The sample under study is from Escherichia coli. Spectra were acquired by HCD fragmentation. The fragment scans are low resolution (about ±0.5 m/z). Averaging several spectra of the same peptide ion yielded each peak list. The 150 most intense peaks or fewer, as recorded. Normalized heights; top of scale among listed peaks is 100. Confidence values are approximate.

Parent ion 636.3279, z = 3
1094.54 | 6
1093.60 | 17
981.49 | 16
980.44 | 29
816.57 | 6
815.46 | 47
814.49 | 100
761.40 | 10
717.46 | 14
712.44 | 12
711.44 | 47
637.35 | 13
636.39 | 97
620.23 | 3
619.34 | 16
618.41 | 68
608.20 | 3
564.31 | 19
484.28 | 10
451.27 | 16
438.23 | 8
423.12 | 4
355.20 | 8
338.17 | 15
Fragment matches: 338.17: b3, 451.27: b4, 564.31: b5, 618.41: y5, 619.34: y5 13C, 711.44: b6, 712.44: b6 13C, 717.46: y6, 814.49: y7, 815.46: y7 13C, 980.44: b9, 981.49: b9 13C, 1093.60: b10, 1094.54: b10 13C
Proposed peptide: AEHILM(ox)PGDIPVIQSDR
Reliability: confident
Chemical formula: C82H135N23O27S | Calculated mass: 1905.9618 Da | Share of listed intensity explained: 72% | Order not shown by the fragments: A1-H3, P7-D9, I13-R17